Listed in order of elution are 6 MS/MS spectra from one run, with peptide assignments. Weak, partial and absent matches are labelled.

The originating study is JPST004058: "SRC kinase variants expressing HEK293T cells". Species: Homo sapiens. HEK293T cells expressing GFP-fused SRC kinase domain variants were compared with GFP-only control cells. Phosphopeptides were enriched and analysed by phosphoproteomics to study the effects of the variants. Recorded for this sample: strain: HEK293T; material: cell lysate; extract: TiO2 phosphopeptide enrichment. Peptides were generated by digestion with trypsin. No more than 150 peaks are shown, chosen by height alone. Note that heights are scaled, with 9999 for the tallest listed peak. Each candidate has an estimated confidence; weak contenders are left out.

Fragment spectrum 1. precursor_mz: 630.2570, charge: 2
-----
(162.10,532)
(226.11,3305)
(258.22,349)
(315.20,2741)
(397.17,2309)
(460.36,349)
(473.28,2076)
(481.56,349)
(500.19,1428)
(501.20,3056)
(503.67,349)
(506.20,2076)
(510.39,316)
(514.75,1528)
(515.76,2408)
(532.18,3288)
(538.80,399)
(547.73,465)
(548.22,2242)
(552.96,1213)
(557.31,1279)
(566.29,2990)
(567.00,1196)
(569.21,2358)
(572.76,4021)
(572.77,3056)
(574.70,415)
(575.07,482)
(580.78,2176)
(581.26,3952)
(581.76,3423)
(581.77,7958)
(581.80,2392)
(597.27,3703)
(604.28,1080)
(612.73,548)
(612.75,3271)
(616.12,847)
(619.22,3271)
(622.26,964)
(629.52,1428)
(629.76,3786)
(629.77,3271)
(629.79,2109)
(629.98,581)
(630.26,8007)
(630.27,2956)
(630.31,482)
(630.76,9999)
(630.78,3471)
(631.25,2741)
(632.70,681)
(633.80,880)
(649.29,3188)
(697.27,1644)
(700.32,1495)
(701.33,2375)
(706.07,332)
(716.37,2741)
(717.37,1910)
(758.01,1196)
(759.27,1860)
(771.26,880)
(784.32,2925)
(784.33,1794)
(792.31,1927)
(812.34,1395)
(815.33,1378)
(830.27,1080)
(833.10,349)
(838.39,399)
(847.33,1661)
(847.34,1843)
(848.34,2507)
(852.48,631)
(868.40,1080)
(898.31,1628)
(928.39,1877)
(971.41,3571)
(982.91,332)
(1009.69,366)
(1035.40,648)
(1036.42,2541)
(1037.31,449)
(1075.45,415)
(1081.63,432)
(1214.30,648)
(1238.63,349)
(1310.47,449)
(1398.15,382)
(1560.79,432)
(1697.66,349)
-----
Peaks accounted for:
581.26 → parent-H3PO4++
581.76 → parent-H3PO4++ isotope
630.26 → parent++
630.76 → parent++ isotope
830.27 → b7
847.33 → y7
1035.40 → y9
Hits: {"SHSTY(+79.97)SSTPGR": "90%"}

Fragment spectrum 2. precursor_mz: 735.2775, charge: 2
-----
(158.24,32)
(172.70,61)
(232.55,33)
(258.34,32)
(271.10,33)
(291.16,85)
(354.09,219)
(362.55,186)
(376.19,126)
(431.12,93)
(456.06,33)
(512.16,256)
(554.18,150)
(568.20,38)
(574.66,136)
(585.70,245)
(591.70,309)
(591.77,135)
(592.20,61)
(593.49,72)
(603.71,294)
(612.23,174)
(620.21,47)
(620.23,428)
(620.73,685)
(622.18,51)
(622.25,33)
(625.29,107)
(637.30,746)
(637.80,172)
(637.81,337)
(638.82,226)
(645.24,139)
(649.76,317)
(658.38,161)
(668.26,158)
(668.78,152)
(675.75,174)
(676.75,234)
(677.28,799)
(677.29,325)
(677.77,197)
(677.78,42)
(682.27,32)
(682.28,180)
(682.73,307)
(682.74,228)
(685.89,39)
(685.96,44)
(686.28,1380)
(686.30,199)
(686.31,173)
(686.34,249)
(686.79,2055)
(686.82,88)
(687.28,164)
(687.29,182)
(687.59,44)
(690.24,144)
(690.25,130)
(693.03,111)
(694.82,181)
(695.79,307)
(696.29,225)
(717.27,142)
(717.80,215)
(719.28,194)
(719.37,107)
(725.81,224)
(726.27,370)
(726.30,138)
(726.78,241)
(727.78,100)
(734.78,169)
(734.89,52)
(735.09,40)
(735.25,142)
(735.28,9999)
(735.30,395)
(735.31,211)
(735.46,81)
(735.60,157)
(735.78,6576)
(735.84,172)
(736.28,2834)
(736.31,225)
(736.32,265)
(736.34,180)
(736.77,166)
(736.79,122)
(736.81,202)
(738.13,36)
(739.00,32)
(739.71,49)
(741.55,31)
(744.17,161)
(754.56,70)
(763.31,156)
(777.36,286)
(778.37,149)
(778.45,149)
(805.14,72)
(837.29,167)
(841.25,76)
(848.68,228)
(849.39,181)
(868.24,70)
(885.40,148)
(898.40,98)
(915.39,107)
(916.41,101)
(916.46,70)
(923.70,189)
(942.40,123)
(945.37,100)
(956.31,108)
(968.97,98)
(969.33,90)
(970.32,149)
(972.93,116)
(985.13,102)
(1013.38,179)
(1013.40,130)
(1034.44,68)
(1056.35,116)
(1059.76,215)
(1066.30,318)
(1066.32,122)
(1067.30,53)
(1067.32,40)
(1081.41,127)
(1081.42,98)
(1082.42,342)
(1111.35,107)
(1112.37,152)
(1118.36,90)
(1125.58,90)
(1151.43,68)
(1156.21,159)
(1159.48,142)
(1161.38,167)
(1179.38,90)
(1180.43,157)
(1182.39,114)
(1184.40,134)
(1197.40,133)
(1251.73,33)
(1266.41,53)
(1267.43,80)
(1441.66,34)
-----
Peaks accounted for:
291.16 → y3
620.23 → y10++
675.75 → y11-H2O++
686.28 → parent-H3PO4++
726.27 → parent-H2O++
735.28 → parent++
777.36 → y7
778.37 → y7 isotope
1013.38 → y9-H3PO4
1066.30 → b8
1067.30 → b8 isotope
1081.41 → b9-H3PO4
1111.35 → y9
1161.38 → b9-H2O
1179.38 → b9
1266.41 → b10
Hits: {"TEKS(+79.97)S(+79.97)EEDLSGK": "85%", "anything else": "15%"}

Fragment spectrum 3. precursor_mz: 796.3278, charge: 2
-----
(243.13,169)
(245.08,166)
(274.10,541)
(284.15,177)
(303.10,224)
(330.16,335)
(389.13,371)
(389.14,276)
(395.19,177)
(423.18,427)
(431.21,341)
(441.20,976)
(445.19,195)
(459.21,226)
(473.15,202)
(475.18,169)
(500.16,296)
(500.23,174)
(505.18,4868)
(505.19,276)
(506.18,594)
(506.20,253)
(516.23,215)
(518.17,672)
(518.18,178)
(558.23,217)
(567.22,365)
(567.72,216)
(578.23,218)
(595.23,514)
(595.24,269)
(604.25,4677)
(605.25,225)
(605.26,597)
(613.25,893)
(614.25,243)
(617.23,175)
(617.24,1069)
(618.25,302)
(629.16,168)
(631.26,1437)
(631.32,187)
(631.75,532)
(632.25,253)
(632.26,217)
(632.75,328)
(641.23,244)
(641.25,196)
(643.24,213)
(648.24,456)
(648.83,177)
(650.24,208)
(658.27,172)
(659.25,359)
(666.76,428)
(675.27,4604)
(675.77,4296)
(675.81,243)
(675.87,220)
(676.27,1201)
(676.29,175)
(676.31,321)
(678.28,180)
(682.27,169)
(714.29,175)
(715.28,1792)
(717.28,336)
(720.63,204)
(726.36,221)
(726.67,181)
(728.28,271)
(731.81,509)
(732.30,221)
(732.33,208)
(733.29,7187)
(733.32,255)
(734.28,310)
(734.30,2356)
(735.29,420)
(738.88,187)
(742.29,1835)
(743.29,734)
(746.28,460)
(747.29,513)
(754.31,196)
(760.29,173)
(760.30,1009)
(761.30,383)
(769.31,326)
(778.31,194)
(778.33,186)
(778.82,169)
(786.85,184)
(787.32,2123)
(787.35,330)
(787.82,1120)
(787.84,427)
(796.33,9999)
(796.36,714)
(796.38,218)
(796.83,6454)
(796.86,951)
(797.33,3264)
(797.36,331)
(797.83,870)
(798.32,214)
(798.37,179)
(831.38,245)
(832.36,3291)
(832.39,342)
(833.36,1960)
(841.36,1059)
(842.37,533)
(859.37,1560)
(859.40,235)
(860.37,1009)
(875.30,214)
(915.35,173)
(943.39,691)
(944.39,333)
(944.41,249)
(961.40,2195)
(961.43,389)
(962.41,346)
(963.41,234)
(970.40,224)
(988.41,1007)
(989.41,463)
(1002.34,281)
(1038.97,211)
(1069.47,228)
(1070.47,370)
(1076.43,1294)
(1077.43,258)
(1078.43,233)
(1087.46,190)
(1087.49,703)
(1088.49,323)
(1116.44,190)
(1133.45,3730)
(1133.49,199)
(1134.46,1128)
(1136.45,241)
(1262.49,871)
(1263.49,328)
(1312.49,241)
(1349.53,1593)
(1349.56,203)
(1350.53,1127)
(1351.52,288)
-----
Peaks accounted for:
245.08 → int(DE)
330.16 → b3
389.13 → int(SEGD)
431.21 → a4
441.20 → b4-H2O
459.21 → b4
505.18 → y3
506.18 → y3 isotope
516.23 → b5
558.23 → y9-H2O++
567.22 → y9++
567.72 → y9++ isotope
604.25 → y4
605.26 → y4 isotope
613.25 → b6-H2O
614.25 → b6-H2O isotope
631.26 → b6
631.75 → y10++
632.25 → y10++ isotope
632.75 → y10++ 2nd isotope
666.76 → y11-NH3++
675.27 → y11++
675.77 → y11++ isotope
676.27 → y11++ 2nd isotope
715.28 → y5-H2O
731.81 → y12++
732.30 → a7
733.29 → y5
734.30 → y5 isotope
735.29 → y5 2nd isotope
742.29 → b7-H2O
743.29 → b7-H2O isotope
760.30 → b7
787.32 → parent-H2O++
787.82 → parent-H2O++ isotope
796.33 → parent++
796.83 → parent++ isotope
797.33 → parent++ 2nd isotope
797.83 → parent++ 3rd isotope
832.36 → y6
833.36 → y6 isotope
841.36 → b8-H2O
859.37 → b8
860.37 → b8 isotope
943.39 → y7-H2O
944.39 → y7-H2O isotope
961.40 → y7
962.41 → y7 isotope
963.41 → y7 2nd isotope
970.40 → b9-H2O
988.41 → b9
989.41 → b9 isotope
1069.47 → b10-H2O
1076.43 → y8
1077.43 → y8 isotope
1078.43 → y8 2nd isotope
1087.49 → b10
1088.49 → b10 isotope
1116.44 → y9-NH3
1133.45 → y9
1134.46 → y9 isotope
1262.49 → y10
1263.49 → y10 isotope
1312.49 → b11-H2O
1349.53 → y11
1350.53 → y11 isotope
1351.52 → y11 2nd isotope
Hits: {"EISEGDEVEVY(+79.97)SR": "99%"}

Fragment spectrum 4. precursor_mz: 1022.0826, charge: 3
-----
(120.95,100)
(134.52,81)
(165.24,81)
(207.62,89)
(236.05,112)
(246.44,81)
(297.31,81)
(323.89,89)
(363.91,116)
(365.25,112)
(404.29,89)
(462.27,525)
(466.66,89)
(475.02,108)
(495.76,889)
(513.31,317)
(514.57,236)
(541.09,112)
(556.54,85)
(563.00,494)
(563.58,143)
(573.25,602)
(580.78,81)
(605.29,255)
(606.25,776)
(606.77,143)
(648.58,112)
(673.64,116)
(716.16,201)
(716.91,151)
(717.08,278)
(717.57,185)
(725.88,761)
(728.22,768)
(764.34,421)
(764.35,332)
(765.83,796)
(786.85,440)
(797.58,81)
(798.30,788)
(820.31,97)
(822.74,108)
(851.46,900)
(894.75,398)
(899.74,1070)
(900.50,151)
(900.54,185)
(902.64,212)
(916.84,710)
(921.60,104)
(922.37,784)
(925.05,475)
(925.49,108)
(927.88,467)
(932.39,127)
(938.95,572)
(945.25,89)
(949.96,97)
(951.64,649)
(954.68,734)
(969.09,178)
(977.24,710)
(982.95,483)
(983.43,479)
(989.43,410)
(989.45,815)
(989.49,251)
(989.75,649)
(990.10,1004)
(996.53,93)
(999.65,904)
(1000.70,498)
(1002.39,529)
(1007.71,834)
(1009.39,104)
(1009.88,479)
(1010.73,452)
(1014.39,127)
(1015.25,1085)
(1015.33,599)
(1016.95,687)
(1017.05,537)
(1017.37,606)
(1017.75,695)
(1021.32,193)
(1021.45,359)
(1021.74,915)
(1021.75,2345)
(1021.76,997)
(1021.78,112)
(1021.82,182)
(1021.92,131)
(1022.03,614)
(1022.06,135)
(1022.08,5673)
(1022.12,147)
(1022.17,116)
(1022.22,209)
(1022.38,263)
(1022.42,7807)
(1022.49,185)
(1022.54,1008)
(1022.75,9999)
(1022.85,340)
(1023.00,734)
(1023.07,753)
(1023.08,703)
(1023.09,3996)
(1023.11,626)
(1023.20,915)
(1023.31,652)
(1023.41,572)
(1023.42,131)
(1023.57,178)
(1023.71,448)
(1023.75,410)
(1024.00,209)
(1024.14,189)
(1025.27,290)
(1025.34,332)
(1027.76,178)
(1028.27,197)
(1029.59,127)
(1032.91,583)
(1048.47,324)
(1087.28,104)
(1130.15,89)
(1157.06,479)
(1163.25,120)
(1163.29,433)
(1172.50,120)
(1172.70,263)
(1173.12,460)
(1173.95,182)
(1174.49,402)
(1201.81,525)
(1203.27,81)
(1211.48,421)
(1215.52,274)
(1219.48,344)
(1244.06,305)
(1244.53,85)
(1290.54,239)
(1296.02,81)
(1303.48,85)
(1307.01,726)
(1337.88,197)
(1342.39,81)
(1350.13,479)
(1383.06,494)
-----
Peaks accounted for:
462.27 → y4
606.25 → y12++
786.85 → b17++
916.84 → y18++
989.43 → parent-H3PO4+++
989.75 → parent-H3PO4+++ isotope
990.10 → parent-H3PO4+++ 2nd isotope
1032.91 → b22++
1048.47 → b11
1211.48 → y12
Hits: {"HAGSPPGSVEEPSPGGENS(+79.97)PGGGGS(+79.97)PC(+57.02)LSSR": "40%", "anything else": "60%"}

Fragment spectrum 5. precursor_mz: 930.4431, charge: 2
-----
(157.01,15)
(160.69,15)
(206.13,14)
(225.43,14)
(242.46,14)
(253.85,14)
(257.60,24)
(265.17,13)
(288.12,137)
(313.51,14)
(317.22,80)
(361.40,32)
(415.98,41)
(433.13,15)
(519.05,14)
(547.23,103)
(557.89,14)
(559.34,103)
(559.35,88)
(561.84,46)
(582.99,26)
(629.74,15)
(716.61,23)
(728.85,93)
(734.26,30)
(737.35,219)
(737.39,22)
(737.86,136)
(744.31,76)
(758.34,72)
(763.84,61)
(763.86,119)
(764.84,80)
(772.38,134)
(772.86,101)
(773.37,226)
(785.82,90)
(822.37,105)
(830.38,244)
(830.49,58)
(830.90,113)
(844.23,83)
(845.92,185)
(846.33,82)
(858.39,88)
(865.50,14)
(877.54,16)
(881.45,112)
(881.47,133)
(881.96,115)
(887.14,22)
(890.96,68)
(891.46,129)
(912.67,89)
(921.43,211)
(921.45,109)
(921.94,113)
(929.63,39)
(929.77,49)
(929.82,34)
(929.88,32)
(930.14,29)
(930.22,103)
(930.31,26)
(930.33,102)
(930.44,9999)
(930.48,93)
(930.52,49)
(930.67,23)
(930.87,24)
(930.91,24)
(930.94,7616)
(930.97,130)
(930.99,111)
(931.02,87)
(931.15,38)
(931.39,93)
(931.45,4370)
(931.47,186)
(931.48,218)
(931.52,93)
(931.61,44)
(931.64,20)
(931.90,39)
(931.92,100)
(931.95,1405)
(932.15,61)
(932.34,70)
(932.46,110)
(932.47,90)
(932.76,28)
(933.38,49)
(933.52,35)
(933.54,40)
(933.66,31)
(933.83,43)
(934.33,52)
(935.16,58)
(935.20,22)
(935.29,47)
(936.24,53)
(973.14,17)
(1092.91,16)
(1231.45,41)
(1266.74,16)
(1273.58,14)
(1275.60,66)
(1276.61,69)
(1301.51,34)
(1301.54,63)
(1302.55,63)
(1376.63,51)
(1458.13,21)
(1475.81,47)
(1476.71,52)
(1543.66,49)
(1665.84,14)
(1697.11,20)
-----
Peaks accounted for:
288.12 → int(TDA)
317.22 → y3
559.34 → y5
728.85 → y12-NH3++
737.35 → y12++
763.84 → b13-NH3++
763.86 → y13-H2O++
772.86 → y13++
830.38 → y14++
881.45 → parent-H3PO4++
921.43 → parent-H2O++
921.94 → parent-H2O++ isotope
930.44 → parent++
1275.60 → y10
1276.61 → y10 isotope
1301.54 → b11
1302.55 → b11 isotope
1376.63 → y11
1543.66 → b13
Hits: {"VTDAPTY(+79.97)TTRDELVAK": "90%"}

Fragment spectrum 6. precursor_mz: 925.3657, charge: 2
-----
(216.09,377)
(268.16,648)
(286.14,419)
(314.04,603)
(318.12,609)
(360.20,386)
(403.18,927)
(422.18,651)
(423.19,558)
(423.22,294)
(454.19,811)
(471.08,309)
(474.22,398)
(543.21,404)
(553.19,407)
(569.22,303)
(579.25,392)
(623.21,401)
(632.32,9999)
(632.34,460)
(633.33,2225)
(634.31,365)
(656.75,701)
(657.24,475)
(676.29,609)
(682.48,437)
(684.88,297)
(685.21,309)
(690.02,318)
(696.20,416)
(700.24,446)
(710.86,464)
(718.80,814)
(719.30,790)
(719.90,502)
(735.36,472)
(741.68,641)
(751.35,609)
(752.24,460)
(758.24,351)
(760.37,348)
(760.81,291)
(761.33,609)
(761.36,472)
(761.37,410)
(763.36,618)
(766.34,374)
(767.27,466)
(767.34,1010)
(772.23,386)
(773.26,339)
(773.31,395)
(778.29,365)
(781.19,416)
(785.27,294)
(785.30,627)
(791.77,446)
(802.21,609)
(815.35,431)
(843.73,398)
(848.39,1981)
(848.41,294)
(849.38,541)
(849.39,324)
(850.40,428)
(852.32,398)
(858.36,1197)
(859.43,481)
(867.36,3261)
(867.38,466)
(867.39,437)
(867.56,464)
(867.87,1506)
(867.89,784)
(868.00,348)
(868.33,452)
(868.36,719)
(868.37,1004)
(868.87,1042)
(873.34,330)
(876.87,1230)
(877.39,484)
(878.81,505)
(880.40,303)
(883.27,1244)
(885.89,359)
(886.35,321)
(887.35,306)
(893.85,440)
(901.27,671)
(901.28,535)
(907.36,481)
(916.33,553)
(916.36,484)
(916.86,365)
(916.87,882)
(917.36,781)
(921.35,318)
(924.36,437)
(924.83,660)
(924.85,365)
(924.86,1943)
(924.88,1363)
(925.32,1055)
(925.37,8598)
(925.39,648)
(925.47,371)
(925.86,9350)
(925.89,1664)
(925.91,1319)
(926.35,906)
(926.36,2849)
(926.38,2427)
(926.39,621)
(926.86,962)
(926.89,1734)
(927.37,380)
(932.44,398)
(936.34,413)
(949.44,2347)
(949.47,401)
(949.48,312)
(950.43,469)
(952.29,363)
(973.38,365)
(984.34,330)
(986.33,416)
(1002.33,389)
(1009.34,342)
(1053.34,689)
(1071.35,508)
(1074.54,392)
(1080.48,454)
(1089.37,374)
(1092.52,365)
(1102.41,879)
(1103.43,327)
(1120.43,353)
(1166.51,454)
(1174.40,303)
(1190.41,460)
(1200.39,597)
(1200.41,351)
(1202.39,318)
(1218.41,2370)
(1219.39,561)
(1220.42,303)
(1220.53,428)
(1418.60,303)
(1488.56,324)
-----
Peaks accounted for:
318.12 → y2-NH3
403.18 → b4
422.18 → y3
632.32 → y5
685.21 → b6
718.80 → y13-H3PO4++
719.30 → y13-H3PO4++ isotope
761.36 → y6
772.23 → b7
848.39 → y7
849.39 → y7 isotope
883.27 → b8-H2O
901.28 → b8
916.36 → parent-H2O++
916.86 → parent-H2O++ isotope
917.36 → parent-H2O++ 2nd isotope
925.37 → parent++
925.86 → parent++ isotope
949.44 → y8
1002.33 → b9
1071.35 → b10-H2O
1089.37 → b10
1120.43 → b11-H3PO4
1190.41 → a11
1200.39 → b11-H2O
1218.41 → b11
Hits: {"DSISS(+79.97)DSETSEPLSC(+57.02)R": "80%", "DSISSDS(+79.97)ETSEPLSC(+57.02)R": "10%", "DSIS(+79.97)SDSETSEPLSC(+57.02)R": "10%"}